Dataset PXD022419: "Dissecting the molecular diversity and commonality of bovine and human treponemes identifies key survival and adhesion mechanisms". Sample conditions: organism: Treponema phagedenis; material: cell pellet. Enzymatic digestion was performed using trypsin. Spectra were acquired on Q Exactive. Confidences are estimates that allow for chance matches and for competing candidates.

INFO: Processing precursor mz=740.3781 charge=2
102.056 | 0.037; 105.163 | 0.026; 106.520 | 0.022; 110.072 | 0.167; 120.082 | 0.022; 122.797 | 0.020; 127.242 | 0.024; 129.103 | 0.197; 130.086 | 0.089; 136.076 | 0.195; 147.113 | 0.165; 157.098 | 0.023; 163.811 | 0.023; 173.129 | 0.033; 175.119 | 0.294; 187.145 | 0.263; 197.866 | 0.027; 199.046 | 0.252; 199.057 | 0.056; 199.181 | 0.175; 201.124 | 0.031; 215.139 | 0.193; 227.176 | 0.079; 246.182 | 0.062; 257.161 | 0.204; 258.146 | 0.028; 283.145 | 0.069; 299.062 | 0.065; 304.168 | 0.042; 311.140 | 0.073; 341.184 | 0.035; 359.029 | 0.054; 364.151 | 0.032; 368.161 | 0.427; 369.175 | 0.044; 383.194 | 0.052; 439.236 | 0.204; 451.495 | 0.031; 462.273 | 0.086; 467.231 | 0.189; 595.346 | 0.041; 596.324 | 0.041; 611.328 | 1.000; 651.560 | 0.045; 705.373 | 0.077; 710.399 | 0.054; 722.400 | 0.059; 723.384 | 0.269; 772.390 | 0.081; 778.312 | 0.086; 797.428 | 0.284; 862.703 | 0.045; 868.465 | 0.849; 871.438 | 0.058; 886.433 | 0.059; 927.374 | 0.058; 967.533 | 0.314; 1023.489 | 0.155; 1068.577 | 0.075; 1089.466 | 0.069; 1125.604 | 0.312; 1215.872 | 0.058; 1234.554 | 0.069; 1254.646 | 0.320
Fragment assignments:
147.113  y1
246.182  y2
772.390  y6
886.433  y7
1023.489  y8
215.139  b2
871.438  b7
129.103  y1-18
130.086  y1-17
187.145  a2
102.056  imm E
110.072  imm H
136.076  imm Y
Top hit: TLIEHNYYAEVK
How sure: 0.99
PTMs: none
Chemical formula: C68H102N16O21
Matched intensity: 20%
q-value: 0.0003
Order not shown by the fragments: T1-L2, I3-E4, Y8-E10
Further peaks fit a co-eluting peptide: IIEGTVASVPPQGGR (2+), giving y1 175.119, b2 227.176, y6 611.328, y7 710.399, y8 797.428, y9 868.465, y10 967.533, y11 1068.577, y12 1125.604, y13 1254.646